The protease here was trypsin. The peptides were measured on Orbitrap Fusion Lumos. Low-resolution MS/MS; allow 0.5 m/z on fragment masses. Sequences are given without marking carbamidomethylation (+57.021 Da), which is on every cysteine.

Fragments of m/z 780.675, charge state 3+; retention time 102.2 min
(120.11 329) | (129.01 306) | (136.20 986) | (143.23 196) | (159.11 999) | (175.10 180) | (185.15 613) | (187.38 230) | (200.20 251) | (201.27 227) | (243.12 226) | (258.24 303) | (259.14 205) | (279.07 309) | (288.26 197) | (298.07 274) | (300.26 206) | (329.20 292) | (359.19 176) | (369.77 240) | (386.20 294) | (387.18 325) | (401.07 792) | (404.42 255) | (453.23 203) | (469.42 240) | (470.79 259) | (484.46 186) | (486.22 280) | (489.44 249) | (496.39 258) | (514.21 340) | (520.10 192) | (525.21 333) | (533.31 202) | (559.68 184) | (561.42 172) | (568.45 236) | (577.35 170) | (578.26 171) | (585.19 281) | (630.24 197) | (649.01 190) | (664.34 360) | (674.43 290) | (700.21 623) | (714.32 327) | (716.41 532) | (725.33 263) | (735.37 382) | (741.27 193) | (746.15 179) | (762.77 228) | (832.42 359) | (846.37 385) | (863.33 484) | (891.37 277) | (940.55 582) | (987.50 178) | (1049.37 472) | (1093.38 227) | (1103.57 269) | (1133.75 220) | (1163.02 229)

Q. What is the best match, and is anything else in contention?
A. [Delta:H(2)C(2)]-EMNIADYDAELWQAMEQEK
ID confidence: probable, 85%
Close rivals: none found

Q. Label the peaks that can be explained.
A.
y4: 533.31
y5: 664.34
y6: 735.37
y18^2: 1093.38
b3: 401.07
b4: 514.21
b5: 585.19
b6: 700.21
b9^2: 525.21
y1-18: 129.01
y3-18: 386.20
y3-17: 387.18
a4: 486.22
y7 or b7: 863.33
y8 or b9: 1049.37
imm Y: 136.20
imm W: 159.11

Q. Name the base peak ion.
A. For m/z 159.11, the assignment is imm W: the immonium ion of tryptophan.